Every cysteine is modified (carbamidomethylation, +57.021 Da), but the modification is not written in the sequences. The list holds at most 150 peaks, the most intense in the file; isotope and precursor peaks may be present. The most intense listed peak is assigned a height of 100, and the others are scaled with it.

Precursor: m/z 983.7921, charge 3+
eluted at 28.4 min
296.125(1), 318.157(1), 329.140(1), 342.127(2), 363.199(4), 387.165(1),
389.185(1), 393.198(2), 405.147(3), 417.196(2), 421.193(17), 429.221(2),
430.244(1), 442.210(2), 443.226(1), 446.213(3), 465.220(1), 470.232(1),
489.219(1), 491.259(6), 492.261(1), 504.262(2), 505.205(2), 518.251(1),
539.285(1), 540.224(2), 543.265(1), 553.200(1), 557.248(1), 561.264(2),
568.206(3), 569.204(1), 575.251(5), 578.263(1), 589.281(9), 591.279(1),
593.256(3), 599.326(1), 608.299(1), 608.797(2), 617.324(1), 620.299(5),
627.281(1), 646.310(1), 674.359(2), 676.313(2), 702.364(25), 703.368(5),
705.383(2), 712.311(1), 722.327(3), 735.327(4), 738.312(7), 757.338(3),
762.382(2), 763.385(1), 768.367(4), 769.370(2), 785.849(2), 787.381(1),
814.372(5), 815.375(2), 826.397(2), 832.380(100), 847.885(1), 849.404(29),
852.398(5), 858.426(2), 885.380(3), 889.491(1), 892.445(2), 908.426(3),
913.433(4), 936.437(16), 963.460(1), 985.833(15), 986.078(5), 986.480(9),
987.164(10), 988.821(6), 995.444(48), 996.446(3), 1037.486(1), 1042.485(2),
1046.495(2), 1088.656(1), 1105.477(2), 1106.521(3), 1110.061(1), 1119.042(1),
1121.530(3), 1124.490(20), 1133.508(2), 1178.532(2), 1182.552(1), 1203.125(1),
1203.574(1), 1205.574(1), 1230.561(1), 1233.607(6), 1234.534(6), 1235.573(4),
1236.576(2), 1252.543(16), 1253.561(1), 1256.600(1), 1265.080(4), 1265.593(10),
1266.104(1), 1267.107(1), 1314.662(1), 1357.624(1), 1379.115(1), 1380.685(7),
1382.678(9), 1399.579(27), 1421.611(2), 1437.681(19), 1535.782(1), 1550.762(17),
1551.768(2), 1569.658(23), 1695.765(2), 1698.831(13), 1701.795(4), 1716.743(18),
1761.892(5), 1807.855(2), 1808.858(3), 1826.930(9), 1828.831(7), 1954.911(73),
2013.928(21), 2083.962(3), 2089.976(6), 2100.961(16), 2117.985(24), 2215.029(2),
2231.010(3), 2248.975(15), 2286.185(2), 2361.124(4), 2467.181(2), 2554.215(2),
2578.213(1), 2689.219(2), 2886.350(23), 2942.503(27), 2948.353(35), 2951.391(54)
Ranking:
#1 FLCPAIM[+15.9949]SPSLFGLM[+15.9949]QEYPDEQTSR, 99%
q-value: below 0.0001
Organism: Mus musculus
Observed mass: 2948.354 Da
Residues whose order the peaks leave open: F1-L2, P9-L11, T23-R25
Explained peaks: int(PDE) (342.127), y3 (363.199), int(LM[+15.9949]Q) (389.185), a3 (393.198), int(M[+15.9949]QE) (405.147), b3 (421.193), int(LCPA) (442.210), int(FGLM[+15.9949]) (465.220), y8-H2O^2 (489.219), y4 (491.259), y4 iso1 (492.261), b4 (518.251), int(M[+15.9949]QEY) (568.206), int(M[+15.9949]QEY) iso1 (569.204), b5 (589.281), y5 (620.299), b6 (702.364), b6 iso1 (703.368), y6 (735.327), y7-H2O (814.372), y7-H2O iso1 (815.375), y7 (832.380), b7 (849.404), b8 (936.437), y8 (995.444), y8 iso1 (996.446), y18-NH3^2 (1042.485), y9 (1124.490), b11 (1233.607), y10-H2O (1234.534), y10 (1252.543), y22^2 (1265.080), b12 (1380.685), y11 (1399.579), b13 (1437.681), b14 (1550.762), b14 iso1 (1551.768), y14 (1716.743), b16-H2O (1807.855), b16-NH3 (1808.858), b17 (1954.911), y17 (2013.928), y18-NH3 (2083.962), a18 (2089.976), y18 (2100.961), b18 (2117.985), b19 (2215.029), y23 (2689.219)

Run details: In terms of species, the sample is from Mus musculus. Brain tissue sonicated in urea/SDS lysis buffer, lipid and nucleic acid removal, pre-clearing, enrichment of azide-labelled proteins on DBCO agarose beads, digestion, desalting; nanoElute C18 25 cm, 32 min gradient, timsTOF Pro DDA-PASEF. Enzyme used for proteolysis: trypsin. Instrument for these spectra: timsTOF Pro.